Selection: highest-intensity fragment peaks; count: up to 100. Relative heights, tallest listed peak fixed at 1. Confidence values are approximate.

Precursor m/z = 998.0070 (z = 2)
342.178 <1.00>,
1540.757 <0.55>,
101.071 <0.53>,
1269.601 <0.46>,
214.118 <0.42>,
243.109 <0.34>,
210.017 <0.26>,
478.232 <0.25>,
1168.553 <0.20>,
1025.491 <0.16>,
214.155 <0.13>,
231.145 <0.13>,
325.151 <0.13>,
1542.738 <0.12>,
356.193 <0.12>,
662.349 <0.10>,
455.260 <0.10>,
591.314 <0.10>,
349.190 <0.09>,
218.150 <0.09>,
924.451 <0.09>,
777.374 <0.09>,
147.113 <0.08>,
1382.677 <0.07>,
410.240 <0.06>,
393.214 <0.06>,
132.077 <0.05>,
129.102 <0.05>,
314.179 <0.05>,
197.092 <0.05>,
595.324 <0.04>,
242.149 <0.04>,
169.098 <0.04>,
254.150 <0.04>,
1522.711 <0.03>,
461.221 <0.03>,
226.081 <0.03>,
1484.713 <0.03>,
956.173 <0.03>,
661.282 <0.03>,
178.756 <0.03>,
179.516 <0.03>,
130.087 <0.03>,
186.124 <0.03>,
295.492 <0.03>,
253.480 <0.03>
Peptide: VNQIGTLTE[Methyl]TFDAIEMAK 0.90
PTMs: methylation on E9 | Theoretical neutral mass: 1994.0030 Da | Precursor error: -1.8 ppm | Share of listed intensity explained: 84% | Cleavages seen: 15 of 17 | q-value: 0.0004 | From protein: Enolase (eno, P37869) | Protein positions: 340-357 | Precursor neutral mass: 1993.999 Da | Stretches of unproven order: V1-N2, G5-T6
Annotated peaks:
* 147.113 = y1
* 218.150 = y2
* 349.190 = y3
* 478.232 = y4
* 591.314 = y5
* 662.349 = y6
* 777.374 = y7
* 924.451 = y8
* 1025.491 = y9
* 1168.553 = y10
* 1269.601 = y11
* 1382.677 = y12
* 1540.757 = y14
* 214.118 = b2
* 342.178 = b3
* 455.260 = b4
* 129.102 = y1-H2O
* 130.087 = y1-NH3
* 197.092 = b2-NH3
* 325.151 = b3-NH3
* 595.324 = b6-H2O
* 186.124 = a2
* 314.179 = a3
* 214.155 = QI-CO internal
* 242.149 = QI internal
* 243.109 = NQ internal
* 356.193 = NQI internal
* 101.071 = Q immonium

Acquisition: Sample from Bacillus subtilis subsp. subtilis str. 168. Protease: trypsin. Analysis was carried out on Q Exactive.